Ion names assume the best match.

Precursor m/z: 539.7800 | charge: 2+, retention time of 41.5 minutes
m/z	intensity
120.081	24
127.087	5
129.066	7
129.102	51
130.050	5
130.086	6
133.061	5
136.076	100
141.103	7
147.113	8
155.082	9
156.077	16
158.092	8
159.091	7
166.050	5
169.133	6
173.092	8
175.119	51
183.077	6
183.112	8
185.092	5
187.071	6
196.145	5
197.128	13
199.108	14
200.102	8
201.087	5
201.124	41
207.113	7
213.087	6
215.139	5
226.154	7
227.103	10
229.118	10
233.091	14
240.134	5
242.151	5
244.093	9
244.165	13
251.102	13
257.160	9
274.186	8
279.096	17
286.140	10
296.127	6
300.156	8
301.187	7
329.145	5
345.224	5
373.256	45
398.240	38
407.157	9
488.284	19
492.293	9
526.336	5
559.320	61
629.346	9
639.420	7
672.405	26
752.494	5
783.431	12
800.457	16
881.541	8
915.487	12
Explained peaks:
- y1, 175.119
- y2, 274.186
- y3, 373.256
- y4, 488.284
- y5, 559.320
- y6, 672.405
- y7, 800.457
- y8, 915.487
- b2, 279.096
- b3, 407.157
- y1-NH3, 158.092
- y2-NH3, 257.160
- y7-NH3, 783.431
- a2, 251.102
- internal-AD, 187.071
- internal-QI, 242.151
- internal-DQ, 244.093
- internal-ADV, 286.140
- internal-IAD, 300.156
- Imm-Y, 136.076
Best candidate: YDQIADVVR, near certain, 99%
Modifications: none
Molecular formula: C47H75N13O16
Monoisotopic mass: 1077.5455 Da
Bonds covered: 8 of 8
Observed mass: 1077.545 Da
Cleavage: one end was not made by the enzyme

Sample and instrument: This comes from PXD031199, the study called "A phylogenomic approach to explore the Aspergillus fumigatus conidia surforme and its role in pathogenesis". The sample: material: conidial surface peptides (trypsin shaving); medium: potato dextrose agar. The protease used was trypsin. MS/MS acquired on Q Exactive HF.